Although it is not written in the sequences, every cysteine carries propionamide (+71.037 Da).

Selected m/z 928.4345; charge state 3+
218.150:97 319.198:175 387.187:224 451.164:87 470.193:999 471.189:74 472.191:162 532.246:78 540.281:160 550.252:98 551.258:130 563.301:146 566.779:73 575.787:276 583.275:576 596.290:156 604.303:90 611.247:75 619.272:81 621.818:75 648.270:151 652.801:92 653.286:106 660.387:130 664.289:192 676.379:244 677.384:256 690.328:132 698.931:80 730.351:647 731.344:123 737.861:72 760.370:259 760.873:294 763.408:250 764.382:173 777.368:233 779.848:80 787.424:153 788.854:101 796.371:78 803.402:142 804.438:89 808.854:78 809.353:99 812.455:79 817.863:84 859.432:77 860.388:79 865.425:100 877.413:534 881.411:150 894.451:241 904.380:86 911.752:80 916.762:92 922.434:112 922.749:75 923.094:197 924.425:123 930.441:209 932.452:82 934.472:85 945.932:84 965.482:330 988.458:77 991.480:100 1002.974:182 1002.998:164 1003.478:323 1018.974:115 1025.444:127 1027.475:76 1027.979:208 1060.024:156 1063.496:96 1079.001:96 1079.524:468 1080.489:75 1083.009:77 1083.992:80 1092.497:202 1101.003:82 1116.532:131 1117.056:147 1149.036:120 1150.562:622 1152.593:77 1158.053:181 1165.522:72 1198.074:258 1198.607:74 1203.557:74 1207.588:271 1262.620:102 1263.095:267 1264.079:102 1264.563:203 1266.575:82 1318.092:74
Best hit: EEDPGHALEETPPSSGAAGSTTSTGKNR, fairly high, 90%
PTMs: none | Chemical formula: C112H179N35O48 | Cleavages seen: 7 of 27 | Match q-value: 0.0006 | Organism: Homo sapiens | Observed mass: 2782.282 Da | Order not shown by the fragments: D3-H6, A7-P12, P13-S15, A18-T21, T22-R28
Fragment annotation:
mz,ion
540.281,y11++
566.779,y12-H2O++
575.787,y12++
604.303,y13++
653.286,b12++
731.344,y16-NH3++
763.408,y7
779.848,b15-H2O++
788.854,b15++
922.434,parent-H2O+++
922.749,parent-NH3+++
934.472,y9-NH3
991.480,y10-NH3
1060.024,y22++
1079.524,y11
1150.562,y12
1207.588,y13
1263.095,y26++

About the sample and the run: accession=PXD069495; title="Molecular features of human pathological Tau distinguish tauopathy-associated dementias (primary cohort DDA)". The sample is from Homo sapiens. Conditions of this sample: material: cerebral cortex; clinical group: Alzheimer disease; extract: sarkosyl-insoluble fraction. Digestion protease: trypsin. Data were collected on timsTOF Pro.